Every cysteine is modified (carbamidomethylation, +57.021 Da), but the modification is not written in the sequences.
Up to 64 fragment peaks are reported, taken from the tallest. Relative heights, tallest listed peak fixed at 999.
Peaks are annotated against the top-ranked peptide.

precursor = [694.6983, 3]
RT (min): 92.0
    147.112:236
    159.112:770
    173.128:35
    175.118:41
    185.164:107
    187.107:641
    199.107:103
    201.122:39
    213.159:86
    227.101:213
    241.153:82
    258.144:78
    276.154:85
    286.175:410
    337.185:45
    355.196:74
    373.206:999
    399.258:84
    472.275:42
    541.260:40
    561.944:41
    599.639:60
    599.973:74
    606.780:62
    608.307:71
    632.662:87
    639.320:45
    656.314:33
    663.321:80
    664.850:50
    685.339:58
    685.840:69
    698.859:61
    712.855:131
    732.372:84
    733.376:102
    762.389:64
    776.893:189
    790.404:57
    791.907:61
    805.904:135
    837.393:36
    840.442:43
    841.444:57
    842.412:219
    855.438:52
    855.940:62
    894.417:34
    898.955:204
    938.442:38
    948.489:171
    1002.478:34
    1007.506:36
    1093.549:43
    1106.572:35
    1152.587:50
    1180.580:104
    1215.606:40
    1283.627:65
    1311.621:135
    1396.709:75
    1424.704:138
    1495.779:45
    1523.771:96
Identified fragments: 147.112 y1, 159.112 a2, 185.164 internal VL-CO, 187.107 b2, 199.107 internal PE-CO, 213.159 internal VL, 227.101 internal PE, 258.144 y2-H2O, 276.154 y2, 286.175 b3, 355.196 y3-H2O, 373.206 y3, 399.258 b4, 472.275 y4, 599.639 y16^3+, 599.973 y16^3+ iso1, 608.307 y11^2+, 632.662 y17^3+, 664.850 y12^2+, 732.372 b14^2+, 776.893 y14^2+, 790.404 y7, 805.904 b15^2+, 842.412 y15^2+, 855.438 b16^2+, 855.940 b16^2+ iso1, 898.955 y16^2+, 948.489 y17^2+, 1002.478 y9, 1215.606 y11
Shortlist:
1. SVVLMSHLGRPDGNFVPEK, probability 0.99
Modified residues: none | Intensity explained: 72% | Bond coverage: 13 of 18 | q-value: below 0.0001 | Protein: Phosphoglycerate kinase (PGK2, A0A671UGW5)

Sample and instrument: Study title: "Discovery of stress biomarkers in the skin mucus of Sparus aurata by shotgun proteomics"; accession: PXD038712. The biological material was derived from Sparus aurata. Sample conditions: material: skin mucus; treatment: hypoxia. The sample was digested using trypsin. Instrument | Q Exactive.